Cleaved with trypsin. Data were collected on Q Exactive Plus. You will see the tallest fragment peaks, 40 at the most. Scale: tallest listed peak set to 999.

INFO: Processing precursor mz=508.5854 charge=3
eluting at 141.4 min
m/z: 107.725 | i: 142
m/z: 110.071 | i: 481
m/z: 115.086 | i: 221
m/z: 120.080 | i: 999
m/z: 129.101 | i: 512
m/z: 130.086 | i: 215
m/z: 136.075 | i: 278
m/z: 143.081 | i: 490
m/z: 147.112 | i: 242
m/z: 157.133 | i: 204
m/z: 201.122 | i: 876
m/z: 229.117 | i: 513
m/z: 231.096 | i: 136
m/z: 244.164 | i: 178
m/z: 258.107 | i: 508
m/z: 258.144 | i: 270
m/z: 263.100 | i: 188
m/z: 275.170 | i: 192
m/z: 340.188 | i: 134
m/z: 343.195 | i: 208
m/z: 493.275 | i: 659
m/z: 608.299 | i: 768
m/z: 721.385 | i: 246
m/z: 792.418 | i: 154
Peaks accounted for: 147.112: y1 +K, 275.170: y2 +Q, 493.275: y4 +FA, 608.299: y5 +D, 721.385: y6 +L, 792.418: y7 +A, 143.081: b2 +AA, 258.107: b3 +D, 129.101: y1-H2O, 130.086: y1-NH3, 258.144: y2-NH3, 115.086: a2, 201.122: internal DI-CO, 229.117: internal DI, 231.096: internal TE, 263.100: internal DF, 120.080: Imm-F
Proposed peptides:
  AADIMTEALDFAQK 99%
Mods: none; Bond coverage: 8 of 13; Protein match: Fam-a protein (PBANKA_1327021, A0A509ANJ9); Protein positions: 75-88; Neutral mass: 1522.734 Da